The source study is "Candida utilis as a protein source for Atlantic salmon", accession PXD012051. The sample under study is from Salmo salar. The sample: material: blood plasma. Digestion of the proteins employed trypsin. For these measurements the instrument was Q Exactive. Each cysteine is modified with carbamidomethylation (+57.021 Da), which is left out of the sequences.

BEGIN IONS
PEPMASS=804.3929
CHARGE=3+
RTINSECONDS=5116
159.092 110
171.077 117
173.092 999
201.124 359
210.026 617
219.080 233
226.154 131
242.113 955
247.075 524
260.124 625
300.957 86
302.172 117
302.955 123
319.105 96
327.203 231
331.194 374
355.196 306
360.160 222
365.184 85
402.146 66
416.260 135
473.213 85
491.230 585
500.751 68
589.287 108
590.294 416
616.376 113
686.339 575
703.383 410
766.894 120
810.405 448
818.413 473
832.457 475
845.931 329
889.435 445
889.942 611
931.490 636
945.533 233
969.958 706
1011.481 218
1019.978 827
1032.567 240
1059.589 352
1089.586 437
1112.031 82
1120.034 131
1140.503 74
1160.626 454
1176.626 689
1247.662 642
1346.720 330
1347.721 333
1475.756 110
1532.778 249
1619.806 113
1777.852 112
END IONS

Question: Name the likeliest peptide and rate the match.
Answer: TASITCSASGEWTKLDLVCSPK (confident)

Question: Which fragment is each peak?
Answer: 159.092 is immonium W, 173.092 is b2, 201.124 is internal-SI, 226.154 is y2-H2O, 242.113 is b3-H2O, 260.124 is b3, 302.172 is internal-SIT, 319.105 is internal-CSA, 331.194 is y3, 355.196 is b4-H2O, 473.213 is y4-H2O, 491.230 is y4, 590.294 is y5, 703.383 is y6, 766.894 is y13 2+, 810.405 is y14 2+, 818.413 is y7, 845.931 is y15 2+, 889.435 is y16 2+, 889.942 is y16 2+ 13C, 931.490 is y8, 1011.481 is y18-NH3 2+, 1019.978 is y18 2+, 1059.589 is y9, 1120.034 is y20 2+, 1160.626 is y10, 1346.720 is y11, 1347.721 is y11 13C, 1475.756 is y12, 1532.778 is y13, 1619.806 is y14, 1777.852 is y16

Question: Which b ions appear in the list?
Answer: b2 and b3.

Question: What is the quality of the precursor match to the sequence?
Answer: m/z (calc) = 804.3909; error = +2.5 ppm.